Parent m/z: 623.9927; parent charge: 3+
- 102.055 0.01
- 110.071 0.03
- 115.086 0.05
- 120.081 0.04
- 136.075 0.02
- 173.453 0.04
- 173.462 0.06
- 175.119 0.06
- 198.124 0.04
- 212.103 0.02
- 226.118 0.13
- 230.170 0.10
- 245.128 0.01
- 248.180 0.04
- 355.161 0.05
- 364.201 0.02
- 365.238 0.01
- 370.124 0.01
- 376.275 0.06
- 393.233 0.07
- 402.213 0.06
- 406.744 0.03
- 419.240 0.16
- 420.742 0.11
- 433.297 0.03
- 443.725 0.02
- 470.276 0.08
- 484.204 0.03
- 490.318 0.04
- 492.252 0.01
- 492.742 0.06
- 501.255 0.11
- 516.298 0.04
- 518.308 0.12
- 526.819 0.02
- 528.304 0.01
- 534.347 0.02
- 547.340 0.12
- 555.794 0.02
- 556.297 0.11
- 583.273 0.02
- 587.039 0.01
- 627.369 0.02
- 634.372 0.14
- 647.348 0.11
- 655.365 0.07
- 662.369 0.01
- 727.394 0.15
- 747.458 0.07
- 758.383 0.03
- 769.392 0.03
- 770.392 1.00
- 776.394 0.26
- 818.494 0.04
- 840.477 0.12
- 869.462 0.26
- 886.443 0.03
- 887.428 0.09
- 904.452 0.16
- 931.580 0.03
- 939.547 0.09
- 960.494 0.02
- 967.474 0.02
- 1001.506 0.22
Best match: [TMT6plex]-YYVDVPQEEVPFR 99%
Molecular formula: C85[13C]4H129N18[15N]O25
Precursor error: +2.7 ppm
Explained intensity: 69%
Bond coverage: 11 of 12
From protein: Tubulin-specific chaperone cofactor E-like protein (TBCEL, Q5QJ74)
Protein's organism: Homo sapiens
Order taken from the database: P11-F12
Fragment matches:
mz,ion
175.119,y1
419.240,y3
518.308,y4
647.348,y5
776.394,y6
904.452,y7
1001.506,y8
501.255,y8++
393.233,b1
556.297,b2
655.365,b3
770.392,b4
869.462,b5
402.213,y3-NH3
758.383,y6-H2O
886.443,y7-H2O
887.428,y7-NH3
443.725,y7-H2O++
492.252,y8-H2O++
492.742,y8-NH3++
365.238,a1
528.304,a2
627.369,a3
198.124,internal PQ-CO
226.118,internal PQ
245.128,internal PF
355.161,internal PQE
484.204,internal PQEE
583.273,internal PQEEV
102.055,immonium E
120.081,immonium F
136.075,immonium Y
230.170,tag ion

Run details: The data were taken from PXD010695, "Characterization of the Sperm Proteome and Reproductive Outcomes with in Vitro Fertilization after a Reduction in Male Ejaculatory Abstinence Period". Sample source (organism): Homo sapiens. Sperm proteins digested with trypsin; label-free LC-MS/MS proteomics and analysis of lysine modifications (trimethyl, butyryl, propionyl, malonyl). Recorded for this sample: material: sperm from semen; clinical group: normal. The enzyme used for digestion was trypsin. Instrument used: Orbitrap Fusion. Fragmentation used: HCD.